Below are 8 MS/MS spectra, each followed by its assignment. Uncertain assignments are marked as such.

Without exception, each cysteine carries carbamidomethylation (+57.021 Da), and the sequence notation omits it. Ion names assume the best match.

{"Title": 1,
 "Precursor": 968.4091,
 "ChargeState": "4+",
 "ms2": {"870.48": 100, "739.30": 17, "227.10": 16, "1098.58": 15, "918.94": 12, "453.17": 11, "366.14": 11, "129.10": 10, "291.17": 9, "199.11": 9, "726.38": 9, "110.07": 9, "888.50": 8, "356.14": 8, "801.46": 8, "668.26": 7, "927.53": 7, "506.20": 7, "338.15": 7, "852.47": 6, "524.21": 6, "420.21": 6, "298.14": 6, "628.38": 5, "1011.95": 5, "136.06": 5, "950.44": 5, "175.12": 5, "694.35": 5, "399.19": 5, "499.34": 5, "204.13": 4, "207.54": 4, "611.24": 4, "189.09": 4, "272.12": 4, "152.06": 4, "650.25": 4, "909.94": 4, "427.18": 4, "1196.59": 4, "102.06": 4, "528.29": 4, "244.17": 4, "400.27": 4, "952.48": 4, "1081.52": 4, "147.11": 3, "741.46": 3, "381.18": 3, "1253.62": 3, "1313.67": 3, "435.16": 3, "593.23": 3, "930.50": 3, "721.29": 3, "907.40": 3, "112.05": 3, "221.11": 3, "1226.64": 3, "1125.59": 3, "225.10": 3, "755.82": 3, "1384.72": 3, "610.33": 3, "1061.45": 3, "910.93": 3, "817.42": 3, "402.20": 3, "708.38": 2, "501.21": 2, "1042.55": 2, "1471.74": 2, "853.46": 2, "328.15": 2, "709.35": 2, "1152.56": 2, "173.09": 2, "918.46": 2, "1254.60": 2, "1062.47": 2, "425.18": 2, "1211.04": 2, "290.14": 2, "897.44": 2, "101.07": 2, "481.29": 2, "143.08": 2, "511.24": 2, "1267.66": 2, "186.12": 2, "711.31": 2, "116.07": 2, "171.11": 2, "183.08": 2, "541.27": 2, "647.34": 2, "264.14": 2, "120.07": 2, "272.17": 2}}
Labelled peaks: immonium Q at 101.07 | immonium E at 102.06 | y1-H2O+ at 129.10 | y1+ at 147.11 | y2+ at 244.17 | y3+ at 400.27 | y4+ at 499.34 | b10++ at 541.27 | y5+ at 628.38 | b7-H2O+ at 708.38 | b7-NH3+ at 709.35 | b7+ at 726.38 | y6+ at 741.46 | y8+ at 927.53 | b9+ at 952.48 | y9+ at 1042.55 | b10+ at 1081.52 | y10-H3PO4+ at 1125.59 | b11+ at 1152.56 | b12+ at 1253.62 | y12-H3PO4+ at 1267.66
Peptide call: KAAQEPTPEEATPEAT(+79.97)PDSDEDDAAT(+79.97)DGEIEVRPK isolated at M+1 (confidence 0.40); or KAAQEPTPEEAT(+79.97)PEATPDSDEDDAAT(+79.97)DGEIEVRPK isolated at M+1 (confidence 0.10); or KAAQEPTPEEATPEAT(+79.97)PDS(+79.97)DEDDAATDGEIEVRPK isolated at M+1 (confidence 0.10); or KAAQEPTPEEAT(+79.97)PEAT(+79.97)PDSDEDDAATDGEIEVRPK isolated at M+1 (confidence 0.10)
Observed mass: 3869.607 Da (M+1 peak)

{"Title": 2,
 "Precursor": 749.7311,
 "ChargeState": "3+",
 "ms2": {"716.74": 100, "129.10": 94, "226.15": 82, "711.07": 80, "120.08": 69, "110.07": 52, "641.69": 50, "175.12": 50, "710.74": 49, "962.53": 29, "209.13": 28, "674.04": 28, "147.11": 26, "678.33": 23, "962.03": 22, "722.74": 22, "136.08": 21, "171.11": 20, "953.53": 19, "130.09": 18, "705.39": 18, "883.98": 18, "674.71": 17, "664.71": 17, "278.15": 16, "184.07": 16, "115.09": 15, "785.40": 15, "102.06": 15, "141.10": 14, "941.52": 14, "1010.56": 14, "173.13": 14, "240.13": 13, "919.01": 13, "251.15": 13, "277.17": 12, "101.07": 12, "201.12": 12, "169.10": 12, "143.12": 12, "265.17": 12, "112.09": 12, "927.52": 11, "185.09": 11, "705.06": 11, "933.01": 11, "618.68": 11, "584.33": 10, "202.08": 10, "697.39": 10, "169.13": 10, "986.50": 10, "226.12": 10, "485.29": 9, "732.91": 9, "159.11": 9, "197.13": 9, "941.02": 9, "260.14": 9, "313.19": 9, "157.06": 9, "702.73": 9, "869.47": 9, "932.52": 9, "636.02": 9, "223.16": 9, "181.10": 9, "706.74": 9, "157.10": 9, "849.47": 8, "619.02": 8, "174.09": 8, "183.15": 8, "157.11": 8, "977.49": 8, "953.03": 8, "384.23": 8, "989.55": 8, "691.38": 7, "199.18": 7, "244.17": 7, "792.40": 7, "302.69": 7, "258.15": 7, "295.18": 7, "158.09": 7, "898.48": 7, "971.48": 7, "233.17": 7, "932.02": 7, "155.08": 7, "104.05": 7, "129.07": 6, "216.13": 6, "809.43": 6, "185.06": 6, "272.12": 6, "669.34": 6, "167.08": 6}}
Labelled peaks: immonium R-NH3 at 112.09 | y1-H2O+ at 157.11 | y1-NH3+ at 158.09 | y1+ at 175.12 | b2-NH3+ at 209.13 | b2+ at 226.15 | int. VGT-H2O at 240.13 | int. VGT at 258.15 | b3-H3PO4+ at 295.18 | y5+ at 485.29 | y12++ at 584.33 | y19+++ at 618.68 | parent-H3PO4+++ at 716.74 | y15-NH3++ at 732.91 | y18-NH3++ at 869.47 | y19-NH3++ at 919.01 | y19++ at 927.52 | y20-H3PO4++ at 962.03 | y20-H3PO4++ 13C at 962.53 | y21-H3PO4++ at 1010.56
Peptide call: KPS(+79.97)VSSVGTRPSIGATRPVGGR isolated at M+1 (confidence 0.25); or KPSVS(+79.97)SVGTRPSIGATRPVGGR isolated at M+1 (confidence 0.15); or KPSVSS(+79.97)VGTRPSIGATRPVGGR isolated at M+1 (confidence 0.10); or KPSVSSVGT(+79.97)RPSIGATRPVGGR isolated at M+1 (confidence 0.10)
Observed mass: 2246.171 Da (M+1 peak)

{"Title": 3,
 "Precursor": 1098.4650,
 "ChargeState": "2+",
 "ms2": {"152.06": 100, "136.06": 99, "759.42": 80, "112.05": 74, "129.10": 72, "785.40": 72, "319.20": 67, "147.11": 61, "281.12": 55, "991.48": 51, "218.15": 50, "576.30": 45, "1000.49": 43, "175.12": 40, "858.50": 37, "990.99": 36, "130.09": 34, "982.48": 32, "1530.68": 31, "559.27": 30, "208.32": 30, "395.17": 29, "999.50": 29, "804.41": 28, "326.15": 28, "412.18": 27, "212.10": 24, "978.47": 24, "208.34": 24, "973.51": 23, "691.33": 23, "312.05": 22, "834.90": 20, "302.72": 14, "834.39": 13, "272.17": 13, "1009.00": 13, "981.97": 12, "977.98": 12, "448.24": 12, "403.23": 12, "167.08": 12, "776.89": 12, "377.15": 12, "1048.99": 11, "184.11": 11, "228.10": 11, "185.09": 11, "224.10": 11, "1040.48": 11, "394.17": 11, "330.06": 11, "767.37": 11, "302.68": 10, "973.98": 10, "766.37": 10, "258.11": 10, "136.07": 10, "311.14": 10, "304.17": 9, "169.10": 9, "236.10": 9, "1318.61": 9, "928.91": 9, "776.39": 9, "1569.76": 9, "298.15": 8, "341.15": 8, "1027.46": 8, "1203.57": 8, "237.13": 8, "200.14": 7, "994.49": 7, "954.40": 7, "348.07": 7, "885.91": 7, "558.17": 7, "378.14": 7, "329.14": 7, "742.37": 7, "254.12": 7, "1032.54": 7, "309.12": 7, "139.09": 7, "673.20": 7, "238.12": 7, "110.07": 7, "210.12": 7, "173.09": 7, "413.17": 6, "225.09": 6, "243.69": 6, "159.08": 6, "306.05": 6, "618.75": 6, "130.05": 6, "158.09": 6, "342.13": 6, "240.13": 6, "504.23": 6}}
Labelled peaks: y1-H2O+ at 129.10 | y1-NH3+ at 130.09 | y1+ at 147.11 | b2+ at 159.08 | y2-H2O+ at 200.14 | y2+ at 218.15 | b3-H2O+ at 228.10 | y3+ at 319.20 | b4-H2O+ at 329.14 | y4+ at 448.24 | y5-NH3+ at 559.27 | y5+ at 576.30 | y6+ at 691.33 | y15-H3PO4++ at 785.40 | y7+ at 804.41 | y15++ at 834.39 | y15++ 13C at 834.90 | y9+ at 1032.54 | parent-H3PO4++ at 1048.99
Peptide call: TGSTT(+79.97)PSAGRS(+79.97)LDLDQETAK isolated at M+1 (confidence 0.20); or TGSTT(+79.97)PS(+79.97)AGRSLDLDQETAK isolated at M+1 (confidence 0.20); or TGS(+79.97)TTPSAGRS(+79.97)LDLDQETAK isolated at M+1 (confidence 0.15); or TGS(+79.97)TTPS(+79.97)AGRSLDLDQETAK isolated at M+1 (confidence 0.15)
Observed mass: 2194.915 Da (M+1 peak)

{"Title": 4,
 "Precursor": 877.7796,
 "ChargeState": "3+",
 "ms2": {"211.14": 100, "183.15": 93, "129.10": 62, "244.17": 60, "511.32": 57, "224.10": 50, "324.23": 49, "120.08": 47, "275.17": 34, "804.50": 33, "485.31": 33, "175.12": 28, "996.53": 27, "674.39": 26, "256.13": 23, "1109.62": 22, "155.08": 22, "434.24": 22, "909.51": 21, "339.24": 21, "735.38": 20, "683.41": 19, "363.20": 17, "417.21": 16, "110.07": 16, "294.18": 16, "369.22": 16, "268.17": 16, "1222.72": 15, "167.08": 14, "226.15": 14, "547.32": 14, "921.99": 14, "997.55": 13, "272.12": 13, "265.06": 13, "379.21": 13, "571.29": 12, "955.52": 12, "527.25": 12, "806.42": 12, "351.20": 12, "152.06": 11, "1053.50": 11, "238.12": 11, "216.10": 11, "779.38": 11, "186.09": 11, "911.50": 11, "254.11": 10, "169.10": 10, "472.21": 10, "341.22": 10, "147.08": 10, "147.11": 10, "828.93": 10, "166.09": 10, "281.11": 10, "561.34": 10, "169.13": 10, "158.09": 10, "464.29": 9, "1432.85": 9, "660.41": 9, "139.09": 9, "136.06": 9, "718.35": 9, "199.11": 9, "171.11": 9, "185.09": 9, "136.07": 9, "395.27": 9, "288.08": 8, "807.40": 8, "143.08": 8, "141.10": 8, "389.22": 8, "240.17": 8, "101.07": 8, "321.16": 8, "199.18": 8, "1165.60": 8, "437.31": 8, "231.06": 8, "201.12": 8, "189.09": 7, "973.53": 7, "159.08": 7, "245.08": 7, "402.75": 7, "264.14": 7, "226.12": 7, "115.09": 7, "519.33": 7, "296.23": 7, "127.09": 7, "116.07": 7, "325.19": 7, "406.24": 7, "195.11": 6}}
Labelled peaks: y1-H2O+ at 129.10 | y1+ at 147.11 | b2+ at 159.08 | y2-H2O+ at 226.15 | b3-H2O+ at 238.12 | y2+ at 244.17 | b3+ at 256.13 | y3-H2O+ at 339.24 | a4+ at 341.22 | b4-H2O+ at 351.20 | b4+ at 369.22 | y8++ at 402.75 | b5-H2O+ at 464.29 | y5+ at 511.32 | y8+ at 804.50
Peptide call: SAPIIAPTSGSGPGPS(+79.97)PSGGAPPVPGLPK isolated at M+1 (confidence 0.45); or SAPIIAPTSGSGPGPSPS(+79.97)GGAPPVPGLPK isolated at M+1 (confidence 0.20); or SAPIIAPT(+79.97)SGSGPGPSPSGGAPPVPGLPK isolated at M+1 (confidence 0.10); or SAPIIAPTSGS(+79.97)GPGPSPSGGAPPVPGLPK isolated at M+1 (confidence 0.10)
Taxon: Neurospora crassa
Observed mass: 2630.317 Da (M+1 peak)

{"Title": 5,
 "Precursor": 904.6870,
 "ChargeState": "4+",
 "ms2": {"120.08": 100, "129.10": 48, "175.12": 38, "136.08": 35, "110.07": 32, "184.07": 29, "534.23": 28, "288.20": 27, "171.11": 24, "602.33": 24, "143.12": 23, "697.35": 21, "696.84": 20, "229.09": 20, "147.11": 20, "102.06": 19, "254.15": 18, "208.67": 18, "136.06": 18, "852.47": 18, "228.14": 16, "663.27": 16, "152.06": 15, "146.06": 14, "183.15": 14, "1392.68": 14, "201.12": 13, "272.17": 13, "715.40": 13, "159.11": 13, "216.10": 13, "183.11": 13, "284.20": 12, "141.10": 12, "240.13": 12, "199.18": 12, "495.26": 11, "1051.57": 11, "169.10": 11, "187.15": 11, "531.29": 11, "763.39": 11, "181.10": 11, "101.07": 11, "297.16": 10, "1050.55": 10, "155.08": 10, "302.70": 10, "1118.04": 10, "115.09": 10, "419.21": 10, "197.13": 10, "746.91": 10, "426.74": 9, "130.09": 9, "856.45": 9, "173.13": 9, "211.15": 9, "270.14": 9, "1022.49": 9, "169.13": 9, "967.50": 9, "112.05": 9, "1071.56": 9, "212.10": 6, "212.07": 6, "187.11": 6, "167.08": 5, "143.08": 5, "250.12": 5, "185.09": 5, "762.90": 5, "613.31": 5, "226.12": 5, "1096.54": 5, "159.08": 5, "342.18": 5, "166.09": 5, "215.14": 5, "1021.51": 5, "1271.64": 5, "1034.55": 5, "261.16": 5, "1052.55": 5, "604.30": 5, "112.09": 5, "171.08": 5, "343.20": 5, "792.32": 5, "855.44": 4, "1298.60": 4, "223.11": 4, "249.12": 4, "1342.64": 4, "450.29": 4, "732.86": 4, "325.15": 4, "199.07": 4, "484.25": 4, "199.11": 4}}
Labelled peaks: immonium Q at 101.07 | immonium E at 102.06 | immonium H at 110.07 | immonium R-NH3 at 112.09 | immonium Y at 136.08 | a2+ at 143.12 | b2+ at 171.11 | y1+ at 175.12 | int. APA at 240.13 | b3+ at 284.20 | y2+ at 288.20 | int. PAQ at 297.16 | int. INN at 342.18 | y7++ at 426.74 | y8++ at 484.25 | b5-NH3+ at 495.26 | y4+ at 531.29 | y5+ at 602.33 | y10-NH3++ at 604.30 | y12++ at 696.84 | y12++ 13C at 697.35 | y6+ at 715.40 | y7+ at 852.47 | y8+ at 967.50 | y19-NH3++ at 1071.56 | y9+ at 1096.54 | y23-H2O++ at 1271.64 | y12+ at 1392.68
Peptide call: GLINNY(+79.97)STLNTN(+0.98)APIRTPMAPAQEDHIANEIR (confidence 0.20); or GLINNY(+79.97)STLN(+0.98)TNAPIRTPMAPAQEDHIANEIR (confidence 0.15); or GLINNYSTLNTNAPIRT(+79.97)PMAPAQEDHIANEIR isolated at M+1 (confidence 0.10); or GLINNYS(+79.97)TLNTNAPIRTPMAPAQEDHIANEIR isolated at M+1 (confidence 0.10)
Observed mass: 3614.719 Da

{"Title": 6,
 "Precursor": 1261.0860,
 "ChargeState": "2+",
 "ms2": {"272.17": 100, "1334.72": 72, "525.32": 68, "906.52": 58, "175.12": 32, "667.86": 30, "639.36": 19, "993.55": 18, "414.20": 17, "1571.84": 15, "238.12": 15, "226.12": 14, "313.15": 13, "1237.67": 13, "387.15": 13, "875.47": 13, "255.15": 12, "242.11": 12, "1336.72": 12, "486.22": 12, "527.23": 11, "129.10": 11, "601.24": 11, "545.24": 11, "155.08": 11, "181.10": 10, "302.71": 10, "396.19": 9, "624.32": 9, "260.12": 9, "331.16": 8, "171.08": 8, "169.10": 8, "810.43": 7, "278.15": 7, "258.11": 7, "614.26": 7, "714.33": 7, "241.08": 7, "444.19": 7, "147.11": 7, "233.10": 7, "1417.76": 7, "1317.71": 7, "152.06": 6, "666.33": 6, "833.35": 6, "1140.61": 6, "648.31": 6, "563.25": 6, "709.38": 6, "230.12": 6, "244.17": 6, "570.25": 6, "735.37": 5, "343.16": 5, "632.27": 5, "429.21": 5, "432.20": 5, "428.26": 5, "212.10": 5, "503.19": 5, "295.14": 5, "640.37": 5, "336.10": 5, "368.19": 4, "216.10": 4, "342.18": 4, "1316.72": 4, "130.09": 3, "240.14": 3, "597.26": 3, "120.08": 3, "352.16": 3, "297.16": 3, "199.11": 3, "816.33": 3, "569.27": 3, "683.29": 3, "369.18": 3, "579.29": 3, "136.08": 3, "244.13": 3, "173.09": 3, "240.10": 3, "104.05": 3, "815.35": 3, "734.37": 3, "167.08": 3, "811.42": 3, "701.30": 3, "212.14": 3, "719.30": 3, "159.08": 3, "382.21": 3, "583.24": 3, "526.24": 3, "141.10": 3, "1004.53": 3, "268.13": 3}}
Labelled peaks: immonium M at 104.05 | immonium F at 120.08 | int. PG at 155.08 | int. SA at 159.08 | b2-H2O+ at 171.08 | int. AT at 173.09 | y1+ at 175.12 | int. NP at 212.10 | int. AAT-H2O at 226.12 | int. SAA at 230.12 | int. TM at 233.10 | b3-H2O+ at 242.11 | int. AAT at 244.13 | y2-NH3+ at 255.15 | b3+ at 260.12 | y2+ at 272.17 | b4-H2O+ at 313.15 | b4+ at 331.16 | int. PGT(+79.97) at 336.10 | int. PPF at 342.18 | int. NPGV at 368.19 | int. PGLN at 382.21 | b5-H2O+ at 414.20 | y4+ at 428.26 | int. PPFS at 429.21 | b5+ at 432.20 | y5+ at 525.32 | b6-H2O+ at 545.24 | b6+ at 563.25 | b7-H2O+ at 632.27 | y6+ at 639.36 | y13++ at 667.86 | y14-H3PO4++ at 709.38 | b8-H2O+ at 719.30 | b9-H2O+ at 833.35 | y9+ at 906.52 | y10+ at 993.55 | y11+ at 1140.61 | y12+ at 1237.67 | y13-H2O+ at 1316.72 | y13+ at 1334.72 | y14-H3PO4+ at 1417.76 | y16-H3PO4+ at 1571.84
Peptide call: TSAATMSSNPGT(+79.97)PPFSPGLNPGVPR isolated at M+1 (confidence 0.99)
Matched intensity: 66%
Taxon: Neurospora crassa
Observed mass: 2520.157 Da (M+1 peak)

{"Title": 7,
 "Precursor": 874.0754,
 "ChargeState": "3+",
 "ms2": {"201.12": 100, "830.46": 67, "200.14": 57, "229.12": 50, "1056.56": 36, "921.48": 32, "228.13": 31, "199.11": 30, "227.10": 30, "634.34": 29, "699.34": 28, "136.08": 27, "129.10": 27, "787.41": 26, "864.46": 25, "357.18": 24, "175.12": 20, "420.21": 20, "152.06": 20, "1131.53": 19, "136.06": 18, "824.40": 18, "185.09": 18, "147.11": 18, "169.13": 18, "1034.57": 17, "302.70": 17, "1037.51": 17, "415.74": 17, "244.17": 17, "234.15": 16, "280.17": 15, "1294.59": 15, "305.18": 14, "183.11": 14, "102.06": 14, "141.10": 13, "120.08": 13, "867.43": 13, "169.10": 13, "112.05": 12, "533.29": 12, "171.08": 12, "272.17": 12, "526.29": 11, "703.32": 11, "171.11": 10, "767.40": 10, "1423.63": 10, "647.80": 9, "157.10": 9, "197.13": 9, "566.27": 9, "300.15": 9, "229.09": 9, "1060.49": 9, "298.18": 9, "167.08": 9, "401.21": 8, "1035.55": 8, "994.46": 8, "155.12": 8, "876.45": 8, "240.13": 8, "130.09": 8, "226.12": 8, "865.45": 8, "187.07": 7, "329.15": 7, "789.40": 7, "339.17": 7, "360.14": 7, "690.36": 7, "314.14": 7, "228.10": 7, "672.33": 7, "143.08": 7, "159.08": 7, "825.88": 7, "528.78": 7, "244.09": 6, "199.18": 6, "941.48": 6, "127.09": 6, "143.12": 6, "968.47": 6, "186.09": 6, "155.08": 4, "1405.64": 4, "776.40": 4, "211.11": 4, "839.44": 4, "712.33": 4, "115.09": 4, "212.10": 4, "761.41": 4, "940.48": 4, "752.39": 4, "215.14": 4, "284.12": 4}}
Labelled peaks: immonium E at 102.06 | y1-H2O+ at 129.10 | y1-NH3+ at 130.09 | y1+ at 147.11 | a2+ at 201.12 | b2-H2O+ at 211.11 | b2+ at 229.12 | y2+ at 234.15 | int. PVT-H2O at 280.17 | int. PVT at 298.18 | b3+ at 300.15 | y3+ at 305.18 | int. SPE at 314.14 | y8++ at 415.74 | y4+ at 420.21 | int. PVTID at 526.29 | y10++ at 528.78 | y5+ at 533.29 | y6+ at 634.34 | b6+ at 699.34 | y8+ at 830.46 | a8+ at 839.44 | b8+ at 867.43 | b9+ at 968.47 | b10-H3PO4+ at 1037.51 | y10+ at 1056.56
Peptide call: DLADQRPATS(+79.97)PSGTSPEPVTIDASK (confidence 0.70); or DLADQRPATSPSGTS(+79.97)PEPVTIDASK (confidence 0.20); or DLADQRPATSPS(+79.97)GTSPEPVTIDASK (confidence 0.05)
Taxon: Neurospora crassa
Observed mass: 2619.204 Da

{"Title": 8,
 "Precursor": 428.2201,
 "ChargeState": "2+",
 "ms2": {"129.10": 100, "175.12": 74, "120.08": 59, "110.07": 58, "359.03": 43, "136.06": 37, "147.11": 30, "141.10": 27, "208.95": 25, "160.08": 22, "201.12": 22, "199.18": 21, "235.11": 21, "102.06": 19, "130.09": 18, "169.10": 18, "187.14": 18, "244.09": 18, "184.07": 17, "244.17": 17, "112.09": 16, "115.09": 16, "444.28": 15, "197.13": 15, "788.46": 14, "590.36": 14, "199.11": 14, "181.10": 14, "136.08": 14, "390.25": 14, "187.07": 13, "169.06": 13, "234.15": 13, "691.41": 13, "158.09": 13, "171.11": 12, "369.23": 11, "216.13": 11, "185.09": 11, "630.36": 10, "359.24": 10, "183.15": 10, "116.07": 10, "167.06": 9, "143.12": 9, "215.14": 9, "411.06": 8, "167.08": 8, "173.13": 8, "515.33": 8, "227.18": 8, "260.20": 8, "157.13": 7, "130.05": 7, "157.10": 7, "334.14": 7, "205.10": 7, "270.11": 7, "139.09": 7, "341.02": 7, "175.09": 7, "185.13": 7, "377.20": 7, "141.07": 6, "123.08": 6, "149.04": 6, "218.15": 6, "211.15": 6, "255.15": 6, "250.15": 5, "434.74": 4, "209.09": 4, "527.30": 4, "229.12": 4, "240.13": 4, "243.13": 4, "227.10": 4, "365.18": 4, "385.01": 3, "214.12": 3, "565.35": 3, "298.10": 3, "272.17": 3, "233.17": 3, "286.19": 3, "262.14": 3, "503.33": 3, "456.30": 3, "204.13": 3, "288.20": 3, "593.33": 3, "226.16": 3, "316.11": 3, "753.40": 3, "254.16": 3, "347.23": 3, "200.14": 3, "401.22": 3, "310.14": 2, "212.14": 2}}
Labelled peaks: immonium E at 102.06 | immonium R-NH3 at 112.09 | y1-NH3+ at 158.09 | a2+ at 171.11 | y1+ at 175.12 | b2-H2O+ at 181.10 | b2+ at 199.11 | y2-H2O+ at 254.16 | y2-NH3+ at 255.15 | y2+ at 272.17 | y3+ at 369.23 | y7++ at 377.20 | y7+ at 753.40
Peptide call: TPSAEPPR isolated at M+1 (confidence 0.30)
Observed mass: 854.426 Da (M+1 peak)

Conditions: The origin of the sample is Neurospora crassa. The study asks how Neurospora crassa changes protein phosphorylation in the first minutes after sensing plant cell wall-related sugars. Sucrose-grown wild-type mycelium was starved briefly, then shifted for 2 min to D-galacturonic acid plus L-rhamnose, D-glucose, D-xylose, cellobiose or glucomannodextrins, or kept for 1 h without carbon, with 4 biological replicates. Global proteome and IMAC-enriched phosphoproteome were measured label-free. Proteolytic enzyme: trypsin. Instrument used: Q Exactive.